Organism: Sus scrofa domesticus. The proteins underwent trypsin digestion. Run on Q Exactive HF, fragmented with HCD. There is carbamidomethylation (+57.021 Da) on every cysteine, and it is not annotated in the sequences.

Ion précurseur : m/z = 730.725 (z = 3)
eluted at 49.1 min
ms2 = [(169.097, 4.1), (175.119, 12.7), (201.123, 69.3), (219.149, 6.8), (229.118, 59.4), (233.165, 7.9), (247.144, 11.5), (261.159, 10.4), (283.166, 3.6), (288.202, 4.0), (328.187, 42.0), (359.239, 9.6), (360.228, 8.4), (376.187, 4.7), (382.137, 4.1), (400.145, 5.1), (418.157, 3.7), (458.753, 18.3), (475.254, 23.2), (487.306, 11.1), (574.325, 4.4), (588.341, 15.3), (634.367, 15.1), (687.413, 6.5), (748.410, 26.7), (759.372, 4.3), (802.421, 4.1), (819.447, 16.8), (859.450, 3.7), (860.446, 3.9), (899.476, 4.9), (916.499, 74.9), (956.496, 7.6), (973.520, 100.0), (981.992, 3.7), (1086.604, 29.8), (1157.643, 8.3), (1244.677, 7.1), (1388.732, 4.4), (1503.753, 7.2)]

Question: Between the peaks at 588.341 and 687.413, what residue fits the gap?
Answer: The gap comes to 99.072. The residue that fits is valine (V), residue mass 99.068.

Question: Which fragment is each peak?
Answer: {"175.12": "y1", "288.20": "y2", "359.24": "y3", "634.37": "y5", "748.41": "y6", "819.45": "y7", "916.50": "y8", "458.75": "y8(2+)", "973.52": "y9", "1086.60": "y10", "1157.64": "y11", "1244.68": "y12", "1388.73": "y14", "1503.75": "y15", "229.12": "b2", "328.19": "b3", "475.25": "b4", "588.34": "b5", "687.41": "b6", "859.45": "b8", "899.48": "y8-NH3", "956.50": "y9-NH3", "201.12": "a2", "169.10": "int PA", "219.15": "int VF-CO", "233.17": "int FL-CO", "247.14": "int VF", "261.16": "int FL", "360.23": "int IVF", "860.45": "b8 M+1"}

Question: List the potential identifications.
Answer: DIVFLVDGSSALGPANFQAIR, 99%

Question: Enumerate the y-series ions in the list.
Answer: y1, y2, y3, y5, y6, y7, y8, y9, y10, y11, y12, y14 and y15.